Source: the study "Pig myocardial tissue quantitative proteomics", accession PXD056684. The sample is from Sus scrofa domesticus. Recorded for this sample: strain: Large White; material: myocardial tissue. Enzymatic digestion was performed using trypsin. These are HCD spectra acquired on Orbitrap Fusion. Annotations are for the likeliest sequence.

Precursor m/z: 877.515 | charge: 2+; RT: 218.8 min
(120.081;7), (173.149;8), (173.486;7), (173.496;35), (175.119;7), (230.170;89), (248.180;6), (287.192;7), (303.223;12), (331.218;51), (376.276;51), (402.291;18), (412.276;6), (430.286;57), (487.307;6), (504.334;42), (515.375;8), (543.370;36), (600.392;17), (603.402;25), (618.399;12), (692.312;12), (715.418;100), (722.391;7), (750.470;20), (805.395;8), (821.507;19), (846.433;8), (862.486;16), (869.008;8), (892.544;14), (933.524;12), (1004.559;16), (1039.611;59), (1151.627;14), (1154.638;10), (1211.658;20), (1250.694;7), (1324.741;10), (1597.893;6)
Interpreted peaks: 376.276 is y1 +K(+229.16); 504.334 is y2 +Q; 603.402 is y3 +V; 750.470 is y4 +F; 821.507 is y5 +A; 892.544 is y6 +A; 1039.611 is y7 +F; 1154.638 is y8 +N(+0.98); 1211.658 is y9 +G; 1324.741 is y10 +L; 331.218 is b1 +(+229.16)-T; 430.286 is b2 +V; 543.370 is b3 +L; 600.392 is b4 +G; 715.418 is b5 +N(+0.98); 862.486 is b6 +F; 933.524 is b7 +A; 1004.559 is b8 +A; 1151.627 is b9 +F; 1250.694 is b10 +V; 487.307 is y2-NH3; 412.276 is b2-H2O; 303.223 is a1; 402.291 is a2; 515.375 is a3; 869.008 is precursor-NH3^2; 120.081 is imm. F; 230.170 is whole tag
Candidates, best first:
#1 (+229.16)-TVLGN(+0.98)FAAFVQK(+229.16): confident, 99%
Mods: a TMT 6/10/11-plex tag on the N-terminus, deamidation on N5 and a TMT 6/10/11-plex tag on K12
Calculated monoisotopic mass: 1753.0180 Da
Share of listed intensity explained: 86%
Backbone bonds with an ion: 11 of 11
Measured neutral mass: 1753.015 Da